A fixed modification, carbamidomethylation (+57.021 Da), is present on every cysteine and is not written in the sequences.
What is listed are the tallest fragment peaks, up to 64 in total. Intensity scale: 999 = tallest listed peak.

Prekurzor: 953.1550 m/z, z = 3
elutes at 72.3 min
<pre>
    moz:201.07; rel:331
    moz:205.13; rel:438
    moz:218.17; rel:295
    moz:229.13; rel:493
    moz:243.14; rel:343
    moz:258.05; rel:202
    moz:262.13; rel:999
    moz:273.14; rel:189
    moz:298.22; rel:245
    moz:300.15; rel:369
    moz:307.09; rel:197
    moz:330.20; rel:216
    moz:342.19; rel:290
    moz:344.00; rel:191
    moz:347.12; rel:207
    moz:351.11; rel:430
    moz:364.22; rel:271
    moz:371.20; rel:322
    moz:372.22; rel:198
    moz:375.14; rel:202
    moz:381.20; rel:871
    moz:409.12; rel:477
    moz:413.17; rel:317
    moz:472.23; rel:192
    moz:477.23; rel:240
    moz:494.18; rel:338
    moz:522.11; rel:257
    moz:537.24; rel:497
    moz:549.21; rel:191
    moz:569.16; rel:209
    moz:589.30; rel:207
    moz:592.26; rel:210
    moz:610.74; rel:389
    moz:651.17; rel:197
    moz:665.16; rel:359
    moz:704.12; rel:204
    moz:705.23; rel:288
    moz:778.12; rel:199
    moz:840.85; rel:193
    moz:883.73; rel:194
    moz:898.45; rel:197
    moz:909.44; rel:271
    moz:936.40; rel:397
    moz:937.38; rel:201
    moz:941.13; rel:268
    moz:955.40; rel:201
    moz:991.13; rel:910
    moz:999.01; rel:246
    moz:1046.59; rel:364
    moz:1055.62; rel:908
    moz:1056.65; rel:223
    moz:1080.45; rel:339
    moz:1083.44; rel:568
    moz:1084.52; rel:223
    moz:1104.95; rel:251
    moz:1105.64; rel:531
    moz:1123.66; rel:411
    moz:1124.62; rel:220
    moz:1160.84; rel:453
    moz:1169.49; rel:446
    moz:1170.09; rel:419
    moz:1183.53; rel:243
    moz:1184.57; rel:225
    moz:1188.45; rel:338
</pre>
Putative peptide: AILDAESYDDLLELIQTHIDELEAK (fairly confident)
Elemental formula: C126H201N29O46
Precursor error: +5.3 ppm
Intensity explained: 18%
Bond coverage: 9 of 24
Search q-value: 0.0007
Protein match: ESX secretion system protein YukC (yukC, P71070)
Position in protein: 179-203
Organism: Bacillus subtilis
Neutral mass: 2856.443 Da
Annotation: y9 at 1055.62 | b4 at 413.17 | y2 at 218.17 | y12(2+) at 705.23 | b3 at 298.22 | y10 at 1183.53 | y10 M+1 at 1184.57 | y9 M+1 at 1056.65 | y3-NH3 at 330.20 | y10(2+) at 592.26 | y3 at 347.12 | y5 at 589.30 | y6 at 704.12

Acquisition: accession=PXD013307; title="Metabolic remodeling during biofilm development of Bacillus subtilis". Origin (species): Bacillus subtilis subsp. subtilis NCIB 3610 = ATCC 6051 = DSM 10. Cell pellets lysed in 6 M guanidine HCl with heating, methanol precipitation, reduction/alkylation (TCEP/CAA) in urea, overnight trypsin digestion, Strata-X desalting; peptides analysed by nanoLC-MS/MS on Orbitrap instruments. Recorded for this sample: strain: NCIB 3610; material: pellicle biofilm cells; time: 28 h. The sample was digested using trypsin. Fragmented by HCD. Fragment tolerance: 0.5 m/z.